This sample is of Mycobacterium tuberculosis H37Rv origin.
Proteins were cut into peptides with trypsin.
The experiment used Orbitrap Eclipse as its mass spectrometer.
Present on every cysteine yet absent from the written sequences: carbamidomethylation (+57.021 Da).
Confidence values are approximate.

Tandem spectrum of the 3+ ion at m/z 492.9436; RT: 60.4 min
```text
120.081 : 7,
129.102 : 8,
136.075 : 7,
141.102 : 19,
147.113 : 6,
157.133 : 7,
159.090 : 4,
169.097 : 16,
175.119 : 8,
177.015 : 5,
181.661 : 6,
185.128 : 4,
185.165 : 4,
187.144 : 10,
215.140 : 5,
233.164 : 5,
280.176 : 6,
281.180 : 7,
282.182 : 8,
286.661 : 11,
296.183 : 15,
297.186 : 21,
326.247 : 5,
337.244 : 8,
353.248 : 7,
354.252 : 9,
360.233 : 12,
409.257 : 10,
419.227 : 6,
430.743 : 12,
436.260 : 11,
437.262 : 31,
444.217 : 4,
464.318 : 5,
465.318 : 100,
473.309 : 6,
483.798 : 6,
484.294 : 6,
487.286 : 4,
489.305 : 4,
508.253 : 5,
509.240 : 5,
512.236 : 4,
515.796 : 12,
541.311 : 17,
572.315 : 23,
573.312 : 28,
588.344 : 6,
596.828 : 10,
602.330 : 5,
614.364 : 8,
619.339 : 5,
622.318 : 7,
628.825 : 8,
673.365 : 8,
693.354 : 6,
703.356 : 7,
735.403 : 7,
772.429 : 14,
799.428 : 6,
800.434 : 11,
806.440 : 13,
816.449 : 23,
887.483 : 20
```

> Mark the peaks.
147.113 [y1+] | 360.233 [y3+] | 572.315 [y5+] | 286.661 [y5++] | 509.240 [b4+] | 622.318 [b5+] | 735.403 [b6+] | 806.440 [b7+] | 129.102 [y1-H2O+] | 673.365 [y12-H2O++]

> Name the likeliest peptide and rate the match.
LHEELLAVPDGRK (0.99)

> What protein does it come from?
Uncharacterized protein Rv0036c (Rv0036c, P9WM91), residues 106 to 118.

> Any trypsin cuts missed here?
Uncut after R12; total 1.

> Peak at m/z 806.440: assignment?
m/z 806.440 represents b7+, namely the first 7 residues (LHEELLA), charge 1+.

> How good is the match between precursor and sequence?
Error in ppm: -0.4 (calculated m/z 492.9438).